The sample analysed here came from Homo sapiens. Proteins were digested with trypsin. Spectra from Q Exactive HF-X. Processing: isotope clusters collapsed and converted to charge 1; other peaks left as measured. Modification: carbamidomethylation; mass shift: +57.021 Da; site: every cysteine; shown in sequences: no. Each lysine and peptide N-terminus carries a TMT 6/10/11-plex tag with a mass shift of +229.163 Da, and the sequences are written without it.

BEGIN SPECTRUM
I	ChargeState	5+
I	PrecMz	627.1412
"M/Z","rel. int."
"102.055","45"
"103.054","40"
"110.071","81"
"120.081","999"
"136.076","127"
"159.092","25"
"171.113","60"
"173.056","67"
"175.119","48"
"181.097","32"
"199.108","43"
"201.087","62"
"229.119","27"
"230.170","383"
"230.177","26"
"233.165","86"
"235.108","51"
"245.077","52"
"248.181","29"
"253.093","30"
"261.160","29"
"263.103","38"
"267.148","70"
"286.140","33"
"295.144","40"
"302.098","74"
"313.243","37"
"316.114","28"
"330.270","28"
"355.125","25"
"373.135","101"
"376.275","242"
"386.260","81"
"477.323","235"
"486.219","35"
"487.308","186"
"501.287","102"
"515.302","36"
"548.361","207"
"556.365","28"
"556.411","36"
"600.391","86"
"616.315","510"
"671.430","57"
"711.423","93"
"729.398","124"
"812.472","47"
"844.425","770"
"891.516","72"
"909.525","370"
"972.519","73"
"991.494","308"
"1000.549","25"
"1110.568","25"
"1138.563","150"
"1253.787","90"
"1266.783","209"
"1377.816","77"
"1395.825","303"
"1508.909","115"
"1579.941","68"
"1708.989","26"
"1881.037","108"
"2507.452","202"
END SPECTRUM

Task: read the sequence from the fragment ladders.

A precursor at m/z 627.1412 with charge 5+ means a neutral mass of 3130.670 Da.

y ions, from the C-terminus, starting at water plus a proton (19.018):
y1 376.275: +357.257 = K(+229.16)
y2 477.323: +101.048 = T
y3 548.361: +71.038 = A
y4 711.423: +163.062 = Y
y5 812.472: +101.049 = T
y6 909.525: +97.053 = P
y7 1266.783: +357.258 = K(+229.16)
y8 1395.825: +129.042 = E
y9 1508.909: +113.084 = L/I
y10 1579.941: +71.032 = A
y11 1708.989: +129.048 = E
y13 1881.037: +172.048 = possibly D + G
Remaining mass between the last y ion and MH+: 1250.64 = a gap that this step does not resolve

b series, N-terminal residue first, counted from a proton (1.007):
b(n) 386.260: +385.253 = possibly R, or G + V, after taking off the terminal +229.16
b(n) 501.287: +115.027 = D
b(n) 616.315: +115.028 = D
b(n) 729.398: +113.083 = L/I
b(n) 844.425: +115.027 = D
b(n) 991.494: +147.069 = F
b(n) 1138.563: +147.069 = F

Across the two ladders, b 1138.563 to the complement of y 1881.037: 113.08 = L/I

Putting the steps together: (385.253 Da)DDLDFFL(172.048 Da)EALEKPTYATK. This is not a full sequence. L = Leu or Ile.

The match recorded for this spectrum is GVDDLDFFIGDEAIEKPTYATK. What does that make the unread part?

385.253 Da is [TMT6plex]-GV, whose residues add up to 385.253.
172.048 Da is GD, whose residues add up to 172.048.
Its calculated mass is 3130.668 Da, and the precursor gives 3130.670.

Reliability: very strong, 99%
Annotated peaks: F immonium 120.081 | b6 844.425 | b4 616.315 | intact tag 230.170 | y6 909.525 | b7 991.494 | y8 1395.825 | y1 376.275 | y2 477.323 | y7 1266.783 | y3 548.361 | int. EK 487.308 | b8 1138.563 | Y immonium 136.076 | b5 729.398 | y9 1508.909 | y13 1881.037 | b3 501.287 | int. GDEA 373.135 | y4 711.423 | int. FI-CO 233.165 | int. IEK 600.391 | b2 386.260 | y8-H2O 1377.816 | int. GDE 302.098 | y6-H2O 891.516 | int. FF-CO 267.148 | y10 1579.941 | int. GD 173.056 | int. EA 201.087 | int. IG 171.113 | int. AIEK 671.430 | int. DE 245.077 | int. YA 235.108 | y5 812.472 | E immonium 102.055 | int. PT 199.108 | int. FF 295.144 | int. DF 263.103 | int. IGD 286.140 | int. PT-H2O 181.097 | int. FI 261.160 | int. DEA 316.114 | int. KPT 556.365 | int. DL 229.119 | y11 1708.989 | a8 1110.568